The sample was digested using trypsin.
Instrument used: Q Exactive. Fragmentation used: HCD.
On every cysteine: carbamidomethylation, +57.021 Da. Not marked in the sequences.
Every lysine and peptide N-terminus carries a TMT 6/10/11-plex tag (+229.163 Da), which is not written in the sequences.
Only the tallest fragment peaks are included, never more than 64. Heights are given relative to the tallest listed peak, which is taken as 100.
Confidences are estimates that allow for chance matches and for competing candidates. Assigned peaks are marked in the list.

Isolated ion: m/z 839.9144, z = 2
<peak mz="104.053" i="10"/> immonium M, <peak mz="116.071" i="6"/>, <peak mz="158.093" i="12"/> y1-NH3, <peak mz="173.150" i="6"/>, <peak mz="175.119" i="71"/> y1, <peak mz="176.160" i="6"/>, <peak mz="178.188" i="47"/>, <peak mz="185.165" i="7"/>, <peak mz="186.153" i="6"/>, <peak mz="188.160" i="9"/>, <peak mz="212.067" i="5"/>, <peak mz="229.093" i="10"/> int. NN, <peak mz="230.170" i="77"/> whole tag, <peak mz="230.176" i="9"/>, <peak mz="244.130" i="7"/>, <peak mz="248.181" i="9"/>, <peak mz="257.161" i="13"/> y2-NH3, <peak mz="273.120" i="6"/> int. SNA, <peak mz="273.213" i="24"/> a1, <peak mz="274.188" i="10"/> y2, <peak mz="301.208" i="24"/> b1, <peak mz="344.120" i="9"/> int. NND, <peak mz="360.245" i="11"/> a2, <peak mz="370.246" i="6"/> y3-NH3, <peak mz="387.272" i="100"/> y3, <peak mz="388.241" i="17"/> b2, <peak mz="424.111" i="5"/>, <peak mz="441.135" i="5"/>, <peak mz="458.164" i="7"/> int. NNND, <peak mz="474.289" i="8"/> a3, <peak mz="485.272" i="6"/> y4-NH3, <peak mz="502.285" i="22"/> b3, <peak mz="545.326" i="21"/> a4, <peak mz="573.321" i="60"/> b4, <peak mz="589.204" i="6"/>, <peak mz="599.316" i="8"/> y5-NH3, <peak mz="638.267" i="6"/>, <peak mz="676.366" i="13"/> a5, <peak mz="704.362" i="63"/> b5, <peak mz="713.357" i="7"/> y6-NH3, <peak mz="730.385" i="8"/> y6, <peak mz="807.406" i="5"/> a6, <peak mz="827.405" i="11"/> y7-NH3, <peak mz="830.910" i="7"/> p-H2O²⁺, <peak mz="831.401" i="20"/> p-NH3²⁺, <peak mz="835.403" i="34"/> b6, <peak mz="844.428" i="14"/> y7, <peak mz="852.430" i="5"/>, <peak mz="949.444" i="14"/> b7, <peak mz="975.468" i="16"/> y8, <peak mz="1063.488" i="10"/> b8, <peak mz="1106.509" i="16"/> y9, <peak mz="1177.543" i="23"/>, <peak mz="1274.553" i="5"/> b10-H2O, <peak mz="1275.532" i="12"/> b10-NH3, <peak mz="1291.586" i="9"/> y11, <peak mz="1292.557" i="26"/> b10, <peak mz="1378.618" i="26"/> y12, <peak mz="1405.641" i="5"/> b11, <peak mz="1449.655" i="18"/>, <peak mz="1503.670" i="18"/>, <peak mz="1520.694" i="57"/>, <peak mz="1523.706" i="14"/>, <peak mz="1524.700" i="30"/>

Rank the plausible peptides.
ASNAMMNNNDLVR (99%)

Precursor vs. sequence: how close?
Calculated m/z 839.9138 implies an error of +0.8 ppm.

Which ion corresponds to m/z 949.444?
m/z 949.444, ion b7, the first 7 residues (ASNAMMN), charge 1+.

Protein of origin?
Tropomodulin-1 (TMOD1, P28289), residues 328 to 340.